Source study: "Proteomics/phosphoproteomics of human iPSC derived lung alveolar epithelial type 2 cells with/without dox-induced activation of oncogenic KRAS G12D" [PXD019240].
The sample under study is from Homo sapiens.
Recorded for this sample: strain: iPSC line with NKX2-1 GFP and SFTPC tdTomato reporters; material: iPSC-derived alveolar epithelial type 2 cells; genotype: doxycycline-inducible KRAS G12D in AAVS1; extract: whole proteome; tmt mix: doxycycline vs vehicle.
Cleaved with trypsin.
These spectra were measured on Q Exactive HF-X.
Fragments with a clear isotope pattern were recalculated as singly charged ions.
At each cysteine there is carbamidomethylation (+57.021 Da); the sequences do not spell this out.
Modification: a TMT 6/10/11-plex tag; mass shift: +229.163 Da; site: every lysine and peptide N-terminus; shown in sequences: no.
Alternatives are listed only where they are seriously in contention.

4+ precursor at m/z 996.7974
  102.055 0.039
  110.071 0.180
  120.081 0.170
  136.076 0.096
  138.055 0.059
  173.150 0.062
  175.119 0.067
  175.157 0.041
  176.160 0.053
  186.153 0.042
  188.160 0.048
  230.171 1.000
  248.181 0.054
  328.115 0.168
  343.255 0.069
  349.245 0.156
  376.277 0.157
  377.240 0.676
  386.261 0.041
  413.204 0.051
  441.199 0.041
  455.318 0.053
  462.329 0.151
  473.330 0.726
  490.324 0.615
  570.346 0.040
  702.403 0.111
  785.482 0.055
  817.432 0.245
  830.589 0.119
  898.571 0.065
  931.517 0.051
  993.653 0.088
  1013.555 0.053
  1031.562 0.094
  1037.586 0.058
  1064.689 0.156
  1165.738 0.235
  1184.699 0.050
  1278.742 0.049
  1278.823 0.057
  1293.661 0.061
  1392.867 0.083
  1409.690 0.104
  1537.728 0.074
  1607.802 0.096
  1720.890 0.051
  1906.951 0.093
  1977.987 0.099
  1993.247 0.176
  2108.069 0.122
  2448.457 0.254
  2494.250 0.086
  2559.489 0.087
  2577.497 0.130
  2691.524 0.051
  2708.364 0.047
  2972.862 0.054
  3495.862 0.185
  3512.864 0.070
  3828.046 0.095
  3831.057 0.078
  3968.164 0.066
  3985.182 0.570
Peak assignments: 230.171 [intact tag], 473.330 [y2+], 377.240 [b1+], 490.324 [b2+], 817.432 [b5+], 1165.738 [y6+], 120.081 [imm(F)], 328.115 [int(PDD)], 376.277 [y1+], 1064.689 [y5+], 349.245 [a1+], 462.329 [a2+], 830.589 [y3+], 702.403 [b4+], 136.076 [imm(Y)], 1031.562 [b7+], 993.653 [y4+], 2559.489 [y17-NH3+], 1392.867 [y8+], 1537.728 [b11+], 1293.661 [b9+], 1278.823 [y7+], 1013.555 [b7-H2O+], 455.318 [y2-H2O+], 2691.524 [y18+], 441.199 [int(IPDD)], 570.346 [int(PKD)], 102.055 [imm(E)]
Suggested sequence: FIPDDITFDDEPKDVASEVNLTAYKPK - very strong, 99%
Mods: only the fixed ones; Molecular formula: C171[13C]16H291N35[15N]4O55; Mass error: +0.4 ppm; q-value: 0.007; From protein: ESF1 homolog (ESF1, Q9H501); Residues: 469-495; Taxon: Homo sapiens; Measured neutral mass: 3983.160 Da; Order not shown by the fragments: P3-D4, I6-T7, F8-D9, D10-E11, P12-V19